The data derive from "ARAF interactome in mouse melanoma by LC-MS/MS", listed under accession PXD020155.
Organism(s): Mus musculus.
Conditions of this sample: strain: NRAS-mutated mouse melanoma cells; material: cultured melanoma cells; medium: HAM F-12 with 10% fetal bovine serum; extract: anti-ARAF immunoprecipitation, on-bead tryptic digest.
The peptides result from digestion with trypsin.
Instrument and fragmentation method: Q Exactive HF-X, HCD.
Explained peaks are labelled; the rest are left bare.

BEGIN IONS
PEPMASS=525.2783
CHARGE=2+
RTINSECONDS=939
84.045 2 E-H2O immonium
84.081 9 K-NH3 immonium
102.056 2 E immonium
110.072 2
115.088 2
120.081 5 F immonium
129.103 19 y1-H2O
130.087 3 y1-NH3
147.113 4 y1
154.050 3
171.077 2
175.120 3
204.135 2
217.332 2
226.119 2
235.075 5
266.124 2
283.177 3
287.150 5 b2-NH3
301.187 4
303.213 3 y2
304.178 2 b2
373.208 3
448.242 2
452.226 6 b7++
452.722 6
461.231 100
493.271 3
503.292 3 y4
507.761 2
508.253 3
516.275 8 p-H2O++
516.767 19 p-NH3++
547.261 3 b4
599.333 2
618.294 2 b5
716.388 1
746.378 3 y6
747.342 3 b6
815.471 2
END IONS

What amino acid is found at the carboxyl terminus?
Residue: lysine (K).

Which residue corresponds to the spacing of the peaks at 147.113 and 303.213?
Difference 156.100, in line with arginine (R) (residue mass 156.101).

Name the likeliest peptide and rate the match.
FRNEAERK
P(correct): 0.99

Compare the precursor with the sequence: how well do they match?
Computed m/z 525.2780, giving +0.6 ppm error.

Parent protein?
HECT domain E3 ubiquitin protein ligase 4 (Hectd4, E9Q2E4), residues 2692 to 2699.